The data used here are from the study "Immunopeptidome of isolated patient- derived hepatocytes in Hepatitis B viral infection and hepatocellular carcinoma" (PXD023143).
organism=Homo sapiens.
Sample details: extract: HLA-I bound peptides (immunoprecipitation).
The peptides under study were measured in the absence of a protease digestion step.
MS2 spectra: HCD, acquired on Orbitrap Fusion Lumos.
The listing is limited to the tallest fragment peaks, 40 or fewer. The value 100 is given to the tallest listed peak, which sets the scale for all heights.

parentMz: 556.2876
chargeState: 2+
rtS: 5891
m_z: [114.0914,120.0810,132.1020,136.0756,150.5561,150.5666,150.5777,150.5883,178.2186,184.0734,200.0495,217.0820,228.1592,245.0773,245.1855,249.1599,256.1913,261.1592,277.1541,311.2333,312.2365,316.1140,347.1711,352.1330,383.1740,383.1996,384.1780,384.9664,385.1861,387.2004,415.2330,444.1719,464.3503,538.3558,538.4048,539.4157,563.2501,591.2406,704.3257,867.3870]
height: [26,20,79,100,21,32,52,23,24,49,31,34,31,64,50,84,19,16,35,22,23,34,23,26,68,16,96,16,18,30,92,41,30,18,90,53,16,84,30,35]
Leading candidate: DEAQFIYIL
How sure: 99%
Modified residues: none
Formula: C53H78N10O16
Monoisotopic mass: 1110.5597 Da
Precursor error: +0.8 ppm
Cleavages seen: 7 of 8
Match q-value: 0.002
Protein's organism: Homo sapiens
Measured neutral mass: 1110.561 Da
Stretches of unproven order: D1-E2
Ion assignments: [(114.0914, "y1-18"), (120.0810, "Imm-F"), (132.1020, "y1"), (136.0756, "Imm-Y"), (217.0820, "a2"), (245.0773, "b2"), (245.1855, "y2"), (316.1140, "b3"), (347.1711, "internal AQF"), (444.1719, "b4"), (563.2501, "a5"), (591.2406, "b5"), (704.3257, "b6"), (867.3870, "b7")]